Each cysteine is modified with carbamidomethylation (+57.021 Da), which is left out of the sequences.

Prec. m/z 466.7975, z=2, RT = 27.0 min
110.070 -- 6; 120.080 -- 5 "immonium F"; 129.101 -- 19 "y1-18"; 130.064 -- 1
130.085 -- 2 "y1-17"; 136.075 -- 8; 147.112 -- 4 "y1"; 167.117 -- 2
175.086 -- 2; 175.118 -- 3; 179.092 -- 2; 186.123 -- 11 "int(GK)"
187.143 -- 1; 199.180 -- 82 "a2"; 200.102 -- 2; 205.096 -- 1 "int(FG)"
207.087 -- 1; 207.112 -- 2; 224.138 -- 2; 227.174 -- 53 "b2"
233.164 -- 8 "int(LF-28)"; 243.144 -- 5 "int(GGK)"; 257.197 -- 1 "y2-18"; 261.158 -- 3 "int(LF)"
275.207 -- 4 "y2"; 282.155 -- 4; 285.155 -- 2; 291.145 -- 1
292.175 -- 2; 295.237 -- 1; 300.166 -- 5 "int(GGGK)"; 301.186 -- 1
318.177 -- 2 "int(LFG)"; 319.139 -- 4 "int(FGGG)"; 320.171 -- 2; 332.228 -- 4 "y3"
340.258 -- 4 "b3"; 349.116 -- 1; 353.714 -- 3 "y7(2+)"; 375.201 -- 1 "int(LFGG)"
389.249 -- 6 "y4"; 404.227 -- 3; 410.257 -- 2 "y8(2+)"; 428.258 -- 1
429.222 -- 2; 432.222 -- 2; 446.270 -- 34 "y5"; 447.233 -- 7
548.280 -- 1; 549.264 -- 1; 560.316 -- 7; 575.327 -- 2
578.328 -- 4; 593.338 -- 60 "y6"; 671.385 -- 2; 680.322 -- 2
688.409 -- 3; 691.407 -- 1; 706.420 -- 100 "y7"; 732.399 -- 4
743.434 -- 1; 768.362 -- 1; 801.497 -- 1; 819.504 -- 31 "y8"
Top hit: ILLFGGGKK - near certain
Calculated mass: 931.5855 Da; Precursor error: -5.4 ppm; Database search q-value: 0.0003; Residues whose order the peaks leave open: none

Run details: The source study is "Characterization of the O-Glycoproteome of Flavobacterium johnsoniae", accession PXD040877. Origin (species): Flavobacterium johnsoniae UW101. Sample details: strain: UW101; material: soluble fraction; extract: SDS-PAGE gel bands, trypsin digest. Protease used: trypsin. Acquisition was done on Orbitrap Fusion Lumos.